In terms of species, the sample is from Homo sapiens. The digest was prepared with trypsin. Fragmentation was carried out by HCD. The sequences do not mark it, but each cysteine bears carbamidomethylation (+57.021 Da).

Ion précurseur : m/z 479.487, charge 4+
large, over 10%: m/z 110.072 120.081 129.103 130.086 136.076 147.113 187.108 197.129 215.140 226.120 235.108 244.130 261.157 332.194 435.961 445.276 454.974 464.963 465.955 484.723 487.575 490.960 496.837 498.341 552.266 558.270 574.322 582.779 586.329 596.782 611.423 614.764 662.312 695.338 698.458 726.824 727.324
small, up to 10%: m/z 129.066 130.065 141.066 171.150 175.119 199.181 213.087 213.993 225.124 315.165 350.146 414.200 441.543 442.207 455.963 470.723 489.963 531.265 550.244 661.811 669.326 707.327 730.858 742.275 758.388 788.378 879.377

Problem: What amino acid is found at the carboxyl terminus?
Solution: K = lysine.

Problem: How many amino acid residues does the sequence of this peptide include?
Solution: It contains 15 residues.

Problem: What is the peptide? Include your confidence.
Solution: ELPDHYRPWM[Oxidation]EIANK
Assignment confidence: almost certain
Next best: none close

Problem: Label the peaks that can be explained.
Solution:
m/z 147.113: y1
m/z 261.157: y2
m/z 332.194: y3
m/z 445.276: y4
m/z 574.322: y5
m/z 730.858: y11++
m/z 487.575: y11+++
m/z 788.378: y12++
m/z 558.270: y13+++
m/z 552.266: b13+++
m/z 129.103: y1-H2O
m/z 130.086: y1-NH3
m/z 244.130: y2-NH3
m/z 315.165: y3-NH3
m/z 225.124: b2-H2O
m/z 662.312: b10-H2O++
m/z 726.824: b11-H2O++
m/z 727.324: b11-NH3++
m/z 215.140: a2
m/z 350.146: int. PDH
m/z 110.072: Imm-H
m/z 136.076: Imm-Y

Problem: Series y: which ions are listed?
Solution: y1, y2, y3, y4, y5, y11, y12 and y13.

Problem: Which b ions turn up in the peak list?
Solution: b13.

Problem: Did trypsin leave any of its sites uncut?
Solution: Zero missed sites.